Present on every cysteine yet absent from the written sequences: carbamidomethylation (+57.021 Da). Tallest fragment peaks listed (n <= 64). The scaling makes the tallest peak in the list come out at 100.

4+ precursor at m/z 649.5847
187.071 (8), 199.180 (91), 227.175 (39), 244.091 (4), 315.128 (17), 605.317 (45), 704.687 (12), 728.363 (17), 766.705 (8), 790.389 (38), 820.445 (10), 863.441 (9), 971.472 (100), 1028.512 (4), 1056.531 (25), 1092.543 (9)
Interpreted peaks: 605.317 = y4 | 820.445 = y6 +SK | 863.441 = y13^2+ | 971.472 = y15^2+ +SE | 1056.531 = y17^2+ +GI | 704.687 = y17^3+ | 728.363 = y18^3+ +A | 766.705 = y19^3+ +D | 790.389 = y20^3+ +A | 227.175 = b2 +LL | 199.180 = a2 | 187.071 = int. AD | 244.091 = int. DAG | 315.128 = int. ADAG
Rank 1: LLADAGISESQRYEELSKPFWR
P(correct): 90%
Also possible: nothing close
Precursor error: -1.2 ppm
Explained intensity: 97%
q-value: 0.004
Order not shown by the fragments: G6-I7, S8-E9, S10-L16, S17-K18, P19-R22

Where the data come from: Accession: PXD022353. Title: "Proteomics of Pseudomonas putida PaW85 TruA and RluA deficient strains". Organism(s): Pseudomonas putida KT2440. The sample: strain: PaW85 (KT2440 isogenic); material: whole cells; genotype: truA deletion; medium: M9 glucose + casamino acids; time: mid-log phase. Protease: trypsin. What were the spectra measured on? LTQ Orbitrap XL.